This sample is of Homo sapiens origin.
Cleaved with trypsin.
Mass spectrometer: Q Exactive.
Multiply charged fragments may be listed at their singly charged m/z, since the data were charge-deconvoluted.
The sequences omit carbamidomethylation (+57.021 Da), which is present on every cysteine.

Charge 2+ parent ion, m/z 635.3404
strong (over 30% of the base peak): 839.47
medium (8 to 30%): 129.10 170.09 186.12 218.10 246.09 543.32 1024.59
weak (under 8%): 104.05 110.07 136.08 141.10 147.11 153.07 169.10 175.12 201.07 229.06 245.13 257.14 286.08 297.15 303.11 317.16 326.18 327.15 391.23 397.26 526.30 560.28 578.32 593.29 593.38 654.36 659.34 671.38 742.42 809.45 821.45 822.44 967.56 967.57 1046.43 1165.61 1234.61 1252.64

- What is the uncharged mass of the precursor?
  Multiplying (m/z − 1.00728) by 2 gives a neutral mass of 1268.666 Da.

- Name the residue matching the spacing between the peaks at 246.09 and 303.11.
  Peak-to-peak difference 57.02; matches glycine (G), residue mass 57.02.

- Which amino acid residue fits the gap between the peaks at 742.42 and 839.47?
  The interval measures 97.05 and matches proline (P), residue mass 97.05.

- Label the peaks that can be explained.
  - y8, 839.47
- internal GK, 186.12
- y10, 1024.59
- b2, 246.09
- y5, 543.32
- a2, 218.10
- b3, 303.11
- y7, 742.42
- y1, 175.12
- y8-17, 822.44
- internal PA, 169.10
- internal PAQ, 297.15
- y6, 671.38
- y5-17, 526.30
- y9, 967.57
- b2-17, 229.06
- internal MGK, 317.16
- immonium M, 104.05
- b3-17, 286.08
- y2-17, 245.13
- internal PA-28, 141.10
- internal PAQPAL, 578.32
- y8-18, 821.45
- y6-17, 654.36

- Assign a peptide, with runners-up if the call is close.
  NMGKPAQPALSR, firm, 99%